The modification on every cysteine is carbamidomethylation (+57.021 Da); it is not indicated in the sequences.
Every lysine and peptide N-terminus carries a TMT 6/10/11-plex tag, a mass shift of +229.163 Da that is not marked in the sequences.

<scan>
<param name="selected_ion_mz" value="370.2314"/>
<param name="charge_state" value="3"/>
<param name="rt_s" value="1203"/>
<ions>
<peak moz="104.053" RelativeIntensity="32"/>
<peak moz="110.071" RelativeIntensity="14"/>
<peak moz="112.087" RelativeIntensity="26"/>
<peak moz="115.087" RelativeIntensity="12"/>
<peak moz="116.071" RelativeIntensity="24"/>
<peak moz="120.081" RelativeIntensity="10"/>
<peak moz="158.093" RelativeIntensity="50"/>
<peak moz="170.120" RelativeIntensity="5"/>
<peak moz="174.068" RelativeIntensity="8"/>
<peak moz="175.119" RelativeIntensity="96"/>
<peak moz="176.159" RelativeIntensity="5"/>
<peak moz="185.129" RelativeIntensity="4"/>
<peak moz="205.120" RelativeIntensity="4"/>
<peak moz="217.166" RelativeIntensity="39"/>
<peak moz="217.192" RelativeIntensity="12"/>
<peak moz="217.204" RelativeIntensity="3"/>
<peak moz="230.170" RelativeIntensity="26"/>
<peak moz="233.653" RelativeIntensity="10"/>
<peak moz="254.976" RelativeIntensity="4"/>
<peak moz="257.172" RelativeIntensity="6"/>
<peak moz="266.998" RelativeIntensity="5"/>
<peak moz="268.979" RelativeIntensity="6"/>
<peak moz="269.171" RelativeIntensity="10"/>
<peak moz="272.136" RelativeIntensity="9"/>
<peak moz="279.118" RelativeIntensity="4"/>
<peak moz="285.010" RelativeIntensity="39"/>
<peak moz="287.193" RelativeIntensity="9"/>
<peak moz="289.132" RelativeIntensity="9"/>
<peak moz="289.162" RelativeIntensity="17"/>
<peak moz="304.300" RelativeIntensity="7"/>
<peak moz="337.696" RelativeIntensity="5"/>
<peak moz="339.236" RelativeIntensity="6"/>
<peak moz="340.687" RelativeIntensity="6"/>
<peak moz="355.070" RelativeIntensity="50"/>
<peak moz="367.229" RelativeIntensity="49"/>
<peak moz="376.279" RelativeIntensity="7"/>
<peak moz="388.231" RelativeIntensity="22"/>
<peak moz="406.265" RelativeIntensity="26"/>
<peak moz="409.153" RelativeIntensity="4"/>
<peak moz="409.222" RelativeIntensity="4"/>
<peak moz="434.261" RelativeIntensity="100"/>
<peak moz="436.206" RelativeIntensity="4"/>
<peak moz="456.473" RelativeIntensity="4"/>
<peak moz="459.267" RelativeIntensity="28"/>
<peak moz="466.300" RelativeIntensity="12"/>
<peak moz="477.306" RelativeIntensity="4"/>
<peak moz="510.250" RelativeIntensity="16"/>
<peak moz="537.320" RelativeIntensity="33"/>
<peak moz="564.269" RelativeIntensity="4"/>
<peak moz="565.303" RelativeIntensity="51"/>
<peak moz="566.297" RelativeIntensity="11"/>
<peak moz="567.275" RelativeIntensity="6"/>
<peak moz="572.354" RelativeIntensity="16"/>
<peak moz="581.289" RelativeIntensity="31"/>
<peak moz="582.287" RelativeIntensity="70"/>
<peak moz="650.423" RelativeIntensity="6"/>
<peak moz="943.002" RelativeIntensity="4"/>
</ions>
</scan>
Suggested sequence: HVALAVGGR
Confidence in the match: confident, 99%
Also possible: none
Monoisotopic mass: 1107.6716 Da
Error: +0.7 ppm
Matched intensity: 37%
Backbone bonds with an ion: 7 of 8
From protein: NudC domain-containing protein 2 (Nudcd2, Q5M823)
Neutral mass: 1107.672 Da
Peak labels:
y1	175.119
y1-NH3	158.093
b1	367.229
y5	459.267
whole tag	230.170
immonium R-NH3	112.087
y4	388.231
y3	289.162
y6	572.354
immonium H	110.071
b2	466.300
b3(2+)	269.171
b2(2+)	233.653
y3-NH3	272.136
a1	339.236
b4	650.423

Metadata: The analysed material came from Rattus norvegicus. The protease used was trypsin. The instrument in this experiment was Q Exactive HF; ions were fragmented by HCD.